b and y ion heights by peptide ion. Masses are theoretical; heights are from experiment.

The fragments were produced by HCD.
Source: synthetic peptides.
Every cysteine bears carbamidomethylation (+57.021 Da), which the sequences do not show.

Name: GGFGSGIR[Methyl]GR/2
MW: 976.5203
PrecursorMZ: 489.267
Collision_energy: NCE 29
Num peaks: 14
115.050 9 b2
175.119 53 y1
232.140 66 y2
262.119 54 b3
286.685 14 y5^2
319.140 43 b4
330.201 29 y6^2
358.712 45 y7^2
406.172 12 b5
432.246 100 y8^2
460.757 52 y9^2
659.395 32 y6
716.416 65 y7
803.416 49 b9

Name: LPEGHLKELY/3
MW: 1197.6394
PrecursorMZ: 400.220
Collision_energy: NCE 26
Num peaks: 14
182.081 18 y1
295.165 5 y2
401.727 2 y6^2
430.237 5 y7^2
452.748 39 b8^2
494.759 9 y8^2
509.290 2 b9^2
534.267 11 b5
543.285 100 y9^2
552.303 4 y4
665.387 3 y5
859.467 4 y7
904.489 4 b8
988.510 1 y8

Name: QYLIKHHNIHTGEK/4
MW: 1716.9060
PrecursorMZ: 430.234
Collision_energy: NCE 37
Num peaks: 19
147.113 79 y1
276.155 14 y2
286.145 13 y5^2
312.495 3 y8^3
333.177 62 y3
358.181 3 y9^3
405.213 4 b3
434.225 100 y4
438.574 3 y11^3
468.238 59 y8^2
476.269 4 y12^3
536.768 49 y9^2
571.283 49 y5
600.815 13 y10^2
657.357 4 y11^2
684.367 17 y6
798.410 38 y7
935.469 28 y8
1072.528 4 y9

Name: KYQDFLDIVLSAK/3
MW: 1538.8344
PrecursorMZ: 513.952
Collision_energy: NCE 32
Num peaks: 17
147.113 24 y1
218.150 22 y2
259.171 4 y5^2
292.166 7 b2
305.182 62 y3
315.713 5 y6^2
418.266 82 y4
420.224 13 b3
517.334 100 y5
535.251 56 b4
630.419 33 y6
682.320 79 b5
745.445 78 y7
795.404 16 b6
858.529 5 y8
910.430 68 b7
1023.515 17 b8

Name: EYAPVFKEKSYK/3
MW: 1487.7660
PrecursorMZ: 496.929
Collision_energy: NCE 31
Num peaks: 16
147.113 32 y1
293.113 9 b2
310.176 6 y2
364.150 3 b3
391.724 3 y6^2
397.208 9 y3
465.258 50 y7^2
514.792 22 y8^2
525.303 6 y4
563.319 100 y9^2
598.837 38 y10^2
654.346 12 y5
680.369 6 y11^2
782.441 11 y6
929.509 21 y7
1028.578 4 y8

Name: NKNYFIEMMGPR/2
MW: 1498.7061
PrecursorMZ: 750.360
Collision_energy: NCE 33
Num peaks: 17
175.119 6 y1
243.145 36 b2
272.172 4 y2
329.193 12 y3
357.188 23 b3
460.234 9 y4
520.251 8 b4
591.274 25 y5
667.320 6 b5
693.339 13 y11^2
720.317 36 y6
780.404 2 b6
833.401 50 y7
909.446 1 b7
980.469 72 y8
1143.533 82 y9
1257.575 100 y10

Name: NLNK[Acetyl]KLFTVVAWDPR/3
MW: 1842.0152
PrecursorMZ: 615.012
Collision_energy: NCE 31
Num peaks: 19
175.119 7 y1
228.134 8 b2
272.172 100 y2
387.199 1 y3
501.293 6 b8^2
512.283 6 b4
550.827 1 b9^2
573.278 10 y4
644.315 23 y5
743.383 21 y6
753.462 5 b6
808.451 1 y13^2
842.452 6 y7
900.530 4 b7
943.500 5 y8
1001.578 6 b8
1090.568 2 y9
1100.646 5 b9
1203.652 1 y10

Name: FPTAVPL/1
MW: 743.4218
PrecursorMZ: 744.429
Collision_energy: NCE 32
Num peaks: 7
229.155 53 y2
245.128 16 b2
328.223 7 y3
346.176 20 b3
417.213 100 b4
516.282 84 b5
613.334 4 b6

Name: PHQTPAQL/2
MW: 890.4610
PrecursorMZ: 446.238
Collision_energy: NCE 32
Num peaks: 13
132.102 46 y1
232.616 9 b4^2
235.119 84 b2
260.160 14 y2
281.143 24 b5^2
316.661 26 b6^2
363.178 44 b3
380.690 6 b7^2
428.250 9 y4
464.225 100 b4
561.278 8 b5
632.315 71 b6
760.374 17 b7

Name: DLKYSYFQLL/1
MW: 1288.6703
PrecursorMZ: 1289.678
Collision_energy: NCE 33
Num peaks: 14
132.102 5 y1
229.118 8 b2
245.186 3 y2
357.213 32 b3
373.245 7 y3
520.277 100 b4
607.309 62 b5
770.372 37 b6
917.440 28 b7
933.472 3 y7
1045.499 24 b8
1061.567 10 y8
1158.583 20 b9
1174.651 4 y9

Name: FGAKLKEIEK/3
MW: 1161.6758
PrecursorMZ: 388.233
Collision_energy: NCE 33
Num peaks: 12
147.113 100 y1
205.097 18 b2
276.155 27 y2
389.239 27 y3
404.229 5 b4
444.271 24 b8^2
479.800 23 y8^2
508.311 85 y9^2
518.282 31 y4
646.377 58 y5
759.461 68 y6
887.535 15 b8

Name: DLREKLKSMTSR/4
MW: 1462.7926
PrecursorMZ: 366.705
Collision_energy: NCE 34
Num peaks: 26
175.119 75 y1
182.103 2 y3^2
193.113 1 b3^2
229.118 6 b2
262.151 69 y2
291.139 1 y5^2
321.682 1 b5^2
324.194 4 b8^3
355.187 8 y6^2
363.199 100 y3
378.224 4 b6^2
385.219 9 b3
411.729 3 y7^2
412.568 13 y10^3
442.272 9 b7^2
450.262 11 y11^3
475.776 3 y8^2
485.788 5 b8^2
494.239 18 y4
514.262 7 b4
581.271 32 y5
618.348 2 y10^2
642.357 7 b5
709.366 3 y6
755.441 3 b6
822.450 1 y7